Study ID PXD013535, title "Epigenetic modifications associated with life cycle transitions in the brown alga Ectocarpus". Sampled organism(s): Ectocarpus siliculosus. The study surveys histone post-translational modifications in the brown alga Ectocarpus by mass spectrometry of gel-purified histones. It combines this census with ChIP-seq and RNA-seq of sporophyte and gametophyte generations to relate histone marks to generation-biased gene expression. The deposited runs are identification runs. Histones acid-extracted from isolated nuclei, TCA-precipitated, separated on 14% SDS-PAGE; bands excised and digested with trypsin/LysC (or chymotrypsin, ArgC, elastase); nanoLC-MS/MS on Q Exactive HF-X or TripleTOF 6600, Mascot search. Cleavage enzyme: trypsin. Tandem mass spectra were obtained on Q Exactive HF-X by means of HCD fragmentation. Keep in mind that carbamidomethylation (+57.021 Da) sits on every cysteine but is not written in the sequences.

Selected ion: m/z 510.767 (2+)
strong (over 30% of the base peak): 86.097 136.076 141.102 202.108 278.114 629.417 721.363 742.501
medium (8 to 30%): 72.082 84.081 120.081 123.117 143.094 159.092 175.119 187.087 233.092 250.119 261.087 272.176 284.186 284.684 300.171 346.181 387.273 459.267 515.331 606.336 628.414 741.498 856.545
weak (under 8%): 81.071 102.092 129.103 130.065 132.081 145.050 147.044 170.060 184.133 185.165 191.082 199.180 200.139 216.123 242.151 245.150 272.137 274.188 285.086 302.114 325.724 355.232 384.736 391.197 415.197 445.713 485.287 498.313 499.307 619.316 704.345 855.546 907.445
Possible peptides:
* LWDFGLNR | confident
Modifications: none; Formula: C48H69N13O12; Theoretical neutral mass: 1019.5189 Da; Intensity explained: 28%; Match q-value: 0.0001; Organism: Ectocarpus siliculosus; Neutral mass: 1019.519 Da; Stretches of unproven order: G5-N7
Peak annotations: 175.119 y1, 459.267 y4, 606.336 y5, 721.363 y6, 907.445 y7, 300.171 b2, 415.197 b3, 272.137 y2-NH3, 445.713 y7-NH3^2, 272.176 a2, 86.097 imm(L/I), 120.081 imm(F), 159.092 imm(W)
Another precursor seems to contribute: YNILQLVR [z=2] - 274.188 y2, 278.114 b2, 387.273 y3, 391.197 b3, 515.331 y4, 628.414 y5, 741.498 y6, 855.546 y7